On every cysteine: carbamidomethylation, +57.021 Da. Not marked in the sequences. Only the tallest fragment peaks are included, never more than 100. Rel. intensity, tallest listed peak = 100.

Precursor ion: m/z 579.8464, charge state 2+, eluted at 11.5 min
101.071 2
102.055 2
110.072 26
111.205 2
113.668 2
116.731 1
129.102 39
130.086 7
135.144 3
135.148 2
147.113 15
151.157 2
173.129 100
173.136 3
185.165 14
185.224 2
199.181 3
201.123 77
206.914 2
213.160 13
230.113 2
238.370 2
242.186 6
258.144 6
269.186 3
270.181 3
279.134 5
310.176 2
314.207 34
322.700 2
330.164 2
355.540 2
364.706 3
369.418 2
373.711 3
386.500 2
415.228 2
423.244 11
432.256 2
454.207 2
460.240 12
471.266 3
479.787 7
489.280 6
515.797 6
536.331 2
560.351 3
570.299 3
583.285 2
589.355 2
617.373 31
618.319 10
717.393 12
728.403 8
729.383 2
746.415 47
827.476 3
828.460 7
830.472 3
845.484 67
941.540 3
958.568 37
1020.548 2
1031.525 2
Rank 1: SLIVEGKREK
Est. probability: 99%
Modifications: none | Elemental formula: C50H91N15O16 | Theoretical neutral mass: 1157.6768 Da | Precursor mass error: +1.2 ppm | Backbone bonds with an ion: 8 of 9 | Source protein: Protein DEK (Dek, Q7TNV0) | Species: Mus musculus | Observed mass: 1157.678 Da | Order not shown by the fragments: R8-E9
Fragment annotation: 173.129 [a2+] | 201.123 [b2+] | 845.484 [y7+] | 746.415 [y6+] | 129.102 [y1-H2O+] | 958.568 [y8+] | 314.207 [b3+] | 617.373 [y5+] | 147.113 [y1+] | 185.165 [int. IV-CO] | 213.160 [int. IV] | 423.244 [y7++] | 728.403 [y6-H2O+] | 479.787 [y8++] | 130.086 [y1-NH3+] | 828.460 [y7-NH3+] | 258.144 [y2-H2O+] | 373.711 [y6++] | 364.706 [y6-H2O++] | 827.476 [y7-H2O+] | 471.266 [int. EGKR] | 560.351 [y4+] | 941.540 [y8-NH3+] | 729.383 [y6-NH3+] | 536.331 [y9++] | 432.256 [y3+] | 415.228 [y3-NH3+] | 102.055 [imm(E)]

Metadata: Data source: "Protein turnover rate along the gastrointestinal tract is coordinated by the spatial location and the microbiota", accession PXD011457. The sample derives from Mus musculus. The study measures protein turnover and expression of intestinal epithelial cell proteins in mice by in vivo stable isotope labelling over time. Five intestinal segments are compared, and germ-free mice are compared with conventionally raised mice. Experimental condition: fraction: SAX fraction pH 11. Digest: trypsin. Peptides were fragmented with HCD.